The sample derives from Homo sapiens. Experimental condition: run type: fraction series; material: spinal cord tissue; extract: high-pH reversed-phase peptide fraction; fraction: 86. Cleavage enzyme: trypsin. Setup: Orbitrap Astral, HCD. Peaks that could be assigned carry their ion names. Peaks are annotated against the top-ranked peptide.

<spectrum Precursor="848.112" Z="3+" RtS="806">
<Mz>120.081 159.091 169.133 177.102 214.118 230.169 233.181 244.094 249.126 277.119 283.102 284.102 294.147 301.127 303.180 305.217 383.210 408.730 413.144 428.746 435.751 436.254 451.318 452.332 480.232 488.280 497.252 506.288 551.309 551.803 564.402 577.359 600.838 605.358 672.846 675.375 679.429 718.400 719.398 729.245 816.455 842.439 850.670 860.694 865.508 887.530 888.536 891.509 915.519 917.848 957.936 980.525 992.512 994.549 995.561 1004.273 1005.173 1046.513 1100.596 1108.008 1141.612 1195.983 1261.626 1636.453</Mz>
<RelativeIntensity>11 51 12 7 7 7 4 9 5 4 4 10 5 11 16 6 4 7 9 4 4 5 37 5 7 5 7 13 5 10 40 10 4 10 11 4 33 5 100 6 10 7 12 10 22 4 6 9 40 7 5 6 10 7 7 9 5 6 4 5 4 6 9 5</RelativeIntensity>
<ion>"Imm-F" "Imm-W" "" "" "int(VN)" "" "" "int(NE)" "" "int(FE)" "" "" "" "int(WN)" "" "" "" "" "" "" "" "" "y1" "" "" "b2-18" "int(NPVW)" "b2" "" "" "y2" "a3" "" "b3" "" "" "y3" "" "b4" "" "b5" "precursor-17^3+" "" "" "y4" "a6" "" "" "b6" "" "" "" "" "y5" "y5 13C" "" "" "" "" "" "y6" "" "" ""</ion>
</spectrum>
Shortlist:
  [TMTpro]-NSVNPVWNEGFEWDLK[TMTpro] (high)
Explained intensity: 62% | Cleavages seen: 11 of 15 | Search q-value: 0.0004 | Observed mass: 2541.314 Da | Stretches of unproven order: N1-S2, W7-G10